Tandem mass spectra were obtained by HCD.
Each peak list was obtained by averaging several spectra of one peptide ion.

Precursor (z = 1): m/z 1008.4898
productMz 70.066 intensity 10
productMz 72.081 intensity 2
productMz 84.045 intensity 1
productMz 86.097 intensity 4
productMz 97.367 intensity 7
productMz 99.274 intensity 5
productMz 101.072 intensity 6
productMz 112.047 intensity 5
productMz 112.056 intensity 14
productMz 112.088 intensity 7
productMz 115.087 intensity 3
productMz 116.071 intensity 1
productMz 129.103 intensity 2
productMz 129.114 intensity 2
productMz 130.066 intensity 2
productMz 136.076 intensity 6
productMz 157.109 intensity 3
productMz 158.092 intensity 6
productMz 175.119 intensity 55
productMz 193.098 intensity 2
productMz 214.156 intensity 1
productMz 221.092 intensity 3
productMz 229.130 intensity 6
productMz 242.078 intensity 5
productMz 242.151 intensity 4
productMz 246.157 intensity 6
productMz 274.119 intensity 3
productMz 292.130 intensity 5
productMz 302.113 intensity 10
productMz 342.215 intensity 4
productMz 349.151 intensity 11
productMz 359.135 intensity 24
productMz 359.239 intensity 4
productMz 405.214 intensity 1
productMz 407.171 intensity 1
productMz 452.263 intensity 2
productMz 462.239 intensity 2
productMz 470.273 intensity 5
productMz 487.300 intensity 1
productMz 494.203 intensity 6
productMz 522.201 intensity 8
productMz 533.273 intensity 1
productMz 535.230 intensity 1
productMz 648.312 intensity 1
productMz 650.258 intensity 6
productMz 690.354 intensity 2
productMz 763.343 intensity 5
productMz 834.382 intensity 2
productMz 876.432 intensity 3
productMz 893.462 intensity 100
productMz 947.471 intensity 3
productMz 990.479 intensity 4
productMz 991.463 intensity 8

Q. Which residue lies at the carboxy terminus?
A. Arginine [R].

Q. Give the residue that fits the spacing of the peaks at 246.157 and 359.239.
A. The spacing of 113.082 matches leucine or isoleucine (L/I), whose residue mass is 113.084.

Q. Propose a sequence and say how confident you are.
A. DWGYQLAR
Est. probability: 99%

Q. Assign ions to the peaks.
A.
- 84.045: immonium Q-NH3
- 86.097: immonium L/I
- 101.072: immonium Q
- 112.088: immonium R-NH3
- 129.114: immonium R
- 136.076: immonium Y
- 157.109: y1-H2O
- 175.119: y1
- 193.098: GY-CO internal
- 214.156: QL-CO internal
- 221.092: GY internal
- 242.151: QL internal
- 246.157: y2
- 274.119: a2
- 292.130: YQ internal
- 302.113: b2
- 349.151: GYQ internal
- 359.135: b3
- 359.239: y3
- 405.214: YQL internal
- 407.171: WGY internal
- 462.239: GYQL internal
- 470.273: y4-NH3
- 487.300: y4
- 494.203: a4
- 522.201: b4
- 535.230: WGYQ internal
- 650.258: b5
- 690.354: y6-NH3
- 763.343: b6
- 834.382: b7
- 876.432: y7-NH3
- 893.462: y7
- 990.479: precursor-H2O
- 991.463: precursor-NH3

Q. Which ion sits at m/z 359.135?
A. You are looking at b3 at m/z 359.135, which corresponds to the first 3 residues (DWG), charge 1+.